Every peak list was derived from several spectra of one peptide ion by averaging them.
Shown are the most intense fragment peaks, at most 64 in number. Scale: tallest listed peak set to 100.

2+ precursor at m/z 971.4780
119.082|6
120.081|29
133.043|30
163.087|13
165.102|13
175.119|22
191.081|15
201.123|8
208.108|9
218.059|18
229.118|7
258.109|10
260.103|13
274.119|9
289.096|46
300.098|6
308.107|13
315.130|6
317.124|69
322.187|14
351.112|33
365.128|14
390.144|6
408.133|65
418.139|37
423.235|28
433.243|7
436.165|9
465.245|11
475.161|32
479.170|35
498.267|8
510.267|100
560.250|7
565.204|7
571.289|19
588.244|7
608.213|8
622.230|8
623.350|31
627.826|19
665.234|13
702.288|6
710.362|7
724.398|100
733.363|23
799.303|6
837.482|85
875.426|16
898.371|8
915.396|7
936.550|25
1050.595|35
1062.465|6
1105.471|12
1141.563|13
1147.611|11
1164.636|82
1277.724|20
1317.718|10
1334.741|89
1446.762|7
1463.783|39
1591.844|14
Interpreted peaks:
y1 175.119
y2 322.187
y3 423.235
y4 510.267
y5 623.350
y6 724.398
y7 837.482
y8 936.550
y9 1050.595
y10 1164.636
y11 1277.724
y12 1334.741
y13 1463.783
y15 1591.844
b1 191.081
b2 351.112
b3 408.133
b4 479.170
b5 608.213
b6 665.234
b10 1105.471
y10-NH3 1147.611
y12-NH3 1317.718
y13-NH3 1446.762
a1 163.087
int. LS 201.123
int. C[+57.0215]G 218.059
int. GAE 258.109
int. C[+57.0215]GA 289.096
int. GAEG 315.130
int. C[+57.0215]GAE 418.139
F immonium 120.081
C(cam) immonium 133.043
Best hit: [+43.0058]-FC[+57.0215]GAEGLNNVITLSTFR (99%)
Mods: carbamylation on the N-terminus and carbamidomethylation on C2; Chemical formula: C84H132N24O27S; Monoisotopic mass: 1940.9414 Da; Cleavages seen: 16 of 16; Source protein: Thiol peroxidase (tpx, P0A862); Order not fixed by the main ion series: none

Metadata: The material is from Escherichia coli. Ion dissociation was performed by HCD.